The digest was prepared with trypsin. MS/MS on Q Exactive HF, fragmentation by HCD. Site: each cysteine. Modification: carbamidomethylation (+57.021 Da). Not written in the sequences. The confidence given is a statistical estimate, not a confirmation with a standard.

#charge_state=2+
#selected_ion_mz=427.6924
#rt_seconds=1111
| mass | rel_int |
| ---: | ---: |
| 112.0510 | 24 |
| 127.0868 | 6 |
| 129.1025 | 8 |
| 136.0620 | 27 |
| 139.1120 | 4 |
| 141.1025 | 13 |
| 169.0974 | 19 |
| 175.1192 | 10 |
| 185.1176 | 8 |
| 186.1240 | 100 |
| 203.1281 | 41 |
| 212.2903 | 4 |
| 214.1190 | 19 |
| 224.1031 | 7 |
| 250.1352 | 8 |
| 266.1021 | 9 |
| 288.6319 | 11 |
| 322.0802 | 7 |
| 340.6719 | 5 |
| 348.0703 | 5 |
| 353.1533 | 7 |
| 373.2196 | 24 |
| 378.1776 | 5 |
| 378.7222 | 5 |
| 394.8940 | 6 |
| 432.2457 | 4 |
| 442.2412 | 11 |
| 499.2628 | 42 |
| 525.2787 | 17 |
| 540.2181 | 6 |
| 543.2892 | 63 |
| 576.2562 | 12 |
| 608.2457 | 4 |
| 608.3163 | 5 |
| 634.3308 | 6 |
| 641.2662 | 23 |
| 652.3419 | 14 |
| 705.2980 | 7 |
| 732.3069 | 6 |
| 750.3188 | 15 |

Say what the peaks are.
175.1192 y1
373.2196 y3
540.2181 y4
641.2662 y5
214.1190 b2
442.2412 y4-H3PO4
543.2892 y5-H3PO4
186.1240 a2

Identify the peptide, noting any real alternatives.
NVTS[Phospho]PTR (99%)

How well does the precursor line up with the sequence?
The calculated m/z is 427.6920, so the error is +0.9 ppm.

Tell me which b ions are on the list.
b2.

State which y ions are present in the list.
y1, y3, y4 and y5.